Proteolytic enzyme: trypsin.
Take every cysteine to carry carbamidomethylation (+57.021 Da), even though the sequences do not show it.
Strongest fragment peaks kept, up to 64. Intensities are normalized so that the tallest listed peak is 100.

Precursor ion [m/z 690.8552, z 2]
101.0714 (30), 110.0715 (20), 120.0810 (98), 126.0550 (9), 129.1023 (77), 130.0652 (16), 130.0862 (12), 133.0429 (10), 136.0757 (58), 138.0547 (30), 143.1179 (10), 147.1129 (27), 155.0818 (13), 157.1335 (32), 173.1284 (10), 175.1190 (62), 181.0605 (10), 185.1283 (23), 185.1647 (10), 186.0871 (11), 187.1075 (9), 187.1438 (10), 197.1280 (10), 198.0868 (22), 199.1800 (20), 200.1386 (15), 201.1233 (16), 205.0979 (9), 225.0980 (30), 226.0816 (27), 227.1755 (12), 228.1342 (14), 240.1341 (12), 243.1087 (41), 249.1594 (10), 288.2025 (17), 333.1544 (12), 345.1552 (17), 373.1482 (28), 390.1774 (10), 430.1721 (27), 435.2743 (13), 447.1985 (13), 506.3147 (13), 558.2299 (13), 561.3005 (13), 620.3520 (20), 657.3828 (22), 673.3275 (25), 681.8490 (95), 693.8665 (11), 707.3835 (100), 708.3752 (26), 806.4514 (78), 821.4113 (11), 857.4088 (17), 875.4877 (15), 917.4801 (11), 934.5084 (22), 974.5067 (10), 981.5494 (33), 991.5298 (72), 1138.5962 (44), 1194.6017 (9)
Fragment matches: no ion series assigned
Top hit: unknown